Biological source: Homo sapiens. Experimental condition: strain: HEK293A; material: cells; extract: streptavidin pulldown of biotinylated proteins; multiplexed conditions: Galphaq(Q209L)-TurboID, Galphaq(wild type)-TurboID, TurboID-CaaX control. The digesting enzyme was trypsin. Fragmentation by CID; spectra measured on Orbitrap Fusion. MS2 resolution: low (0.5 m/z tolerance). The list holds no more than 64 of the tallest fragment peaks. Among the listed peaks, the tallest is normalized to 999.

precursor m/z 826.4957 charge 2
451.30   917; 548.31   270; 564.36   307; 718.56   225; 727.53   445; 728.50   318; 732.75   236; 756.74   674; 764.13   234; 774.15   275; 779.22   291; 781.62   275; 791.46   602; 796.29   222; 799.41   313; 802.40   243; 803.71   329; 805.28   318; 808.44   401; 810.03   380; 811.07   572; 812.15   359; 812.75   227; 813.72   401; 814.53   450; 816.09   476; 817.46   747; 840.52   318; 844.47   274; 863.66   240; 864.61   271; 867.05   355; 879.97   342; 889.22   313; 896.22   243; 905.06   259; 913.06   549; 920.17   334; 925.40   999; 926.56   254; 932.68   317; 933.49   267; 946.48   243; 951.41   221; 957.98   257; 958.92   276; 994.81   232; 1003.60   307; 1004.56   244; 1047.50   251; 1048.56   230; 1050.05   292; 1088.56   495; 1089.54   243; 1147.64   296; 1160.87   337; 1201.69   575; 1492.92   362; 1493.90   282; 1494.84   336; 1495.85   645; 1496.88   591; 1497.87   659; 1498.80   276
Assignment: [+304.2071]-SLGSYLYLK[+304.2071]
ID confidence: 99%
Modified residues: a TMTpro tag on the N-terminus and a TMTpro tag on K9
Error: -4.4 ppm
Backbone bonds with an ion: 6 of 8
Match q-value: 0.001
From protein: Protein TANC1 (TANC1, Q9C0D5)
Residues: 700-708
Order not shown by the fragments: S1-L2, G3-S4
What each peak is:
451.30 → y1
564.36 → y2
727.53 → y3
840.52 → y4
1003.60 → y5
1147.64 → y7
925.40 → b6
1088.56 → b7
1201.69 → b8
817.46 → precursor-H2O++
926.56 → b6 iso1
1004.56 → y5 iso1
1089.54 → b7 iso1